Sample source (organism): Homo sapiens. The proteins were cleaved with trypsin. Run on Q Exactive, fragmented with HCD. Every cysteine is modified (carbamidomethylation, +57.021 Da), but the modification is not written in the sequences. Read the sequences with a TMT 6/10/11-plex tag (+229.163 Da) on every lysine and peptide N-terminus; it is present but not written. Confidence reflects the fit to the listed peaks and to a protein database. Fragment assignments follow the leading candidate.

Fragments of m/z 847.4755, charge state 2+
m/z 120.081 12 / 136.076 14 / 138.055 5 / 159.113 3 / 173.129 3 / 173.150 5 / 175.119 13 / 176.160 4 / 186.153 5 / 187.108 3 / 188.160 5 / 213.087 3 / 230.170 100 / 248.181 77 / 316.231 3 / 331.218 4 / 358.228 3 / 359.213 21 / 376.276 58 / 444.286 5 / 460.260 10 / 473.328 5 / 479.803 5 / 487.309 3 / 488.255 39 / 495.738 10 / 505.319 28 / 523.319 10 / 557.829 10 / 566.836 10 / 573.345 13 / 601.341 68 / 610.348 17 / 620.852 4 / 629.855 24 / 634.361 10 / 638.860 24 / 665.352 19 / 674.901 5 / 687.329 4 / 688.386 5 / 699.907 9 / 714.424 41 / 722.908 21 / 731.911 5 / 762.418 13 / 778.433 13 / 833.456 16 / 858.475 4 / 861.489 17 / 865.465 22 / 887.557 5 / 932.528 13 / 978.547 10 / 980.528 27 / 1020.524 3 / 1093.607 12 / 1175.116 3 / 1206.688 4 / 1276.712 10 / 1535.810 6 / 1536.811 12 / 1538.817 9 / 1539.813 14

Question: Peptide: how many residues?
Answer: Its length is 10 residues.

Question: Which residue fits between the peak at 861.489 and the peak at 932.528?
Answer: A gap of 71.039 fits alanine (A), residue mass 71.037.

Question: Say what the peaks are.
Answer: 376.276 = y1, 505.319 = y2, 634.361 = y3, 762.418 = y4, 833.456 = y5, 980.528 = y6, 1093.607 = y7, 1206.688 = y8, 359.213 = b1, 488.255 = b2, 601.341 = b3, 714.424 = b4, 861.489 = b5, 932.528 = b6, 487.309 = y2-H2O, 331.218 = a1, 460.260 = a2, 573.345 = a3, 120.081 = imm F, 230.170 = intact tag

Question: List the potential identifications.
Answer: {"EELIFAQEEK": "high"}

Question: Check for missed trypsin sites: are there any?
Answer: Zero missed sites.

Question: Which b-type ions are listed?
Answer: b1, b2, b3, b4, b5 and b6.

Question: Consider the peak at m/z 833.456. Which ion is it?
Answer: The peak at m/z 833.456 comes from y5, that is, the last 5 residues (AQEEK), charge 1+.